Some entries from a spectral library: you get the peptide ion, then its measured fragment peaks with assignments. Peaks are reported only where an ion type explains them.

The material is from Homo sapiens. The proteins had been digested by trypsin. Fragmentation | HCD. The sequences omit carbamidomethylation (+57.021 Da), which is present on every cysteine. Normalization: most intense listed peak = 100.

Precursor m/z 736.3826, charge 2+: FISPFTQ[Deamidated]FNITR
157.097 17 int SP-CO
158.092 2 y1-NH3
175.118 17 y1
185.092 15 int SP
201.123 4 int IS
203.101 2 int TQ[Deamidated]-CO
217.133 34 int PF-CO
221.128 2 int FT-CO
231.095 3 int TQ[Deamidated]
233.164 100 a2
245.128 17 int PF
249.123 5 int FT
259.139 8 y2-NH3
261.159 28 b2
262.118 13 int FN
276.166 11 y2
314.149 10 int SPF-H2O
328.165 8 int PFT-H2O
330.180 2 b3-H2O
332.160 8 int SPF
346.175 10 int PFT
348.192 10 b3
360.156 3 int FTQ[Deamidated]-H2O
378.163 2 int FTQ[Deamidated]
389.249 8 y3
391.157 3 int Q[Deamidated]FN
433.210 2 int SPFT
475.216 8 int PFTQ[Deamidated]
486.265 4 y4-NH3
503.295 13 y4
553.785 8 y9-H2O^2
562.788 12 y9^2
606.307 9 y10^2
650.361 42 y5
761.392 3 y6-H2O
779.404 34 y6
862.442 3 y7-H2O
863.428 3 y7-NH3
880.450 73 y7
1009.511 8 y8-H2O
1027.519 48 y8
1124.572 65 y9
1211.602 74 y10
Match confidence: firm

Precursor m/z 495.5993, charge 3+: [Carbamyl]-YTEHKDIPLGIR
110.072 44 imm. H
112.087 8 imm. R-NH3
136.076 100 imm. Y
158.092 10 y1-NH3
175.119 53 y1
179.081 41 a1
183.149 19 int IP-CO
207.076 5 b1
211.143 5 int IP
266.161 9 int HK
267.107 4 int EH
268.164 5 int PLG
278.184 19 y5^2
328.197 5 y3-NH3
345.224 57 y3
458.308 34 y4
524.815 12 y9^2
555.362 66 y5
668.445 15 y6
817.340 4 b6
Match confidence: firm

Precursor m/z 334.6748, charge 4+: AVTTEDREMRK
102.056 20 imm. E
112.088 7 imm. R-NH3
129.103 60 y1-H2O
130.087 45 y1-NH3
143.119 100 a2
147.113 24 y1
171.114 19 b2
175.107 17 int TT-CO
185.093 9 int TT-H2O
203.104 12 int TT
360.204 21 y5^2
417.718 28 y6^2
434.259 7 y3
473.235 11 y7-H2O^2
473.731 13 y7-NH3^2
482.240 66 y7^2
523.757 7 y8-H2O^2
524.250 15 y8-NH3^2
532.764 77 y8^2
583.286 20 y9^2
Match confidence: firm